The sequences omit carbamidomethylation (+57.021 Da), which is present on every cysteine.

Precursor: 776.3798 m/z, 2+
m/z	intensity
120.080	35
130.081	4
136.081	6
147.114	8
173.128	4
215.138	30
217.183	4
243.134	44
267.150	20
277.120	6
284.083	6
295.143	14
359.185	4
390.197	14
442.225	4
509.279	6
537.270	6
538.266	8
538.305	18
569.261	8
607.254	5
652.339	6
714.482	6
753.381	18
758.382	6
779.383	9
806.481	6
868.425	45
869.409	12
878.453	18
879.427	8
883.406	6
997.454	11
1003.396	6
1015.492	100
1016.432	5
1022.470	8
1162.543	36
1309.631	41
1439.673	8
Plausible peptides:
- LEFFFDTNPFFK: almost certain, 99%
Mods: none; Molecular formula: C79H102N14O19; Monoisotopic mass: 1550.7446 Da; Explained intensity: 74%; Backbone bonds with an ion: 8 of 11
Ion assignments:
1015.492	y8
868.425	y7
243.134	b2
1309.631	y10
1162.543	y9
120.080	imm. F
215.138	a2
267.150	int FF-CO
538.305	y4
753.381	y6
295.143	int FF
390.197	b3
147.114	y1
652.339	y5
277.120	int EF
509.279	a4
537.270	b4

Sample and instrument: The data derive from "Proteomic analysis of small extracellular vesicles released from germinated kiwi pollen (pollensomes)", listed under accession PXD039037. The sample was taken from Actinidia chinensis. Sample conditions: material: extracellular vesicles from pollen; treatment: germinated pollen; medium: germination medium (10% sucrose, boric acid, calcium nitrate). Proteins were subjected to digestion with trypsin. MS/MS acquired on TripleTOF 6600.